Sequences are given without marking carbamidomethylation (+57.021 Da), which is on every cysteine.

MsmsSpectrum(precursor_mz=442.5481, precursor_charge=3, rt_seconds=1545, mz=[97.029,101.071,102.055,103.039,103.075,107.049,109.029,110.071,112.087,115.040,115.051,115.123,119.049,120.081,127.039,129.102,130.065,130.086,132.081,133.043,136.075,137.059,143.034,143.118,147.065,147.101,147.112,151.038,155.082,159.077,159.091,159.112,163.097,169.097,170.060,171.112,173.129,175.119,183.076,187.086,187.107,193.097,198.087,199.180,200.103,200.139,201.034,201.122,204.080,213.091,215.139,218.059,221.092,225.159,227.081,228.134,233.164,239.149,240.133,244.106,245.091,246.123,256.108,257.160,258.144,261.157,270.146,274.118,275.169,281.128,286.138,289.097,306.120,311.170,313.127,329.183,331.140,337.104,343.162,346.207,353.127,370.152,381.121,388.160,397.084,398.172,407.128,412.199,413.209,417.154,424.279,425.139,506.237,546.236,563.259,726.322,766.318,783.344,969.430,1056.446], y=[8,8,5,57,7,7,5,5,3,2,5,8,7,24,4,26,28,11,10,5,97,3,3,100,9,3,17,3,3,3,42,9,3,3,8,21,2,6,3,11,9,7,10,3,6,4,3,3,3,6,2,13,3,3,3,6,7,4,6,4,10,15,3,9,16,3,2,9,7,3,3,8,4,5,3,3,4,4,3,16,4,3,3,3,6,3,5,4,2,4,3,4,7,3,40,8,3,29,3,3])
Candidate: GIVSWGYGCAQK
Conf.: very strong
Next best: n/a
Mods: only the fixed ones
Molecular formula: C59H88N16O17S
Theoretical neutral mass: 1324.6234 Da
Measured neutral mass: 1324.622 Da
Cleavage: one end was not made by the enzyme
Order not fixed by the main ion series: G1-I2
Identified fragments:
ion	m/z
a2	143.12
imm(Y)	136.08
imm(W)	159.09
y5	563.26
y7	783.34
y1-H2O	129.10
b2	171.11
y1	147.11
y3	346.21
y2-NH3	258.14
SW-CO internal	246.12
GC internal	218.06
y1-NH3	130.09
y2-H2O	257.16
VS-CO internal	159.11
SW internal	274.12
VS internal	187.11
y6	726.32
GCA internal	289.10
imm(Q)	101.07
y2	275.17
y4	506.24
GY-CO internal	193.10
AQ internal	200.10
imm(C(cam))	133.04
WG internal	244.11
SWG internal	331.14
GCAQ internal	417.15
SWG-H2O internal	313.13
GY internal	221.09
y3-NH3	329.18
VS-H2O internal	169.10
y7-NH3	766.32
y9	1056.45
SW-H2O internal	256.11
y5-NH3	546.24
YGC internal	381.12
y8	969.43

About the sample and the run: Proteins were proteolysed with trypsin. Instrument = Q Exactive HF; fragmentation = HCD.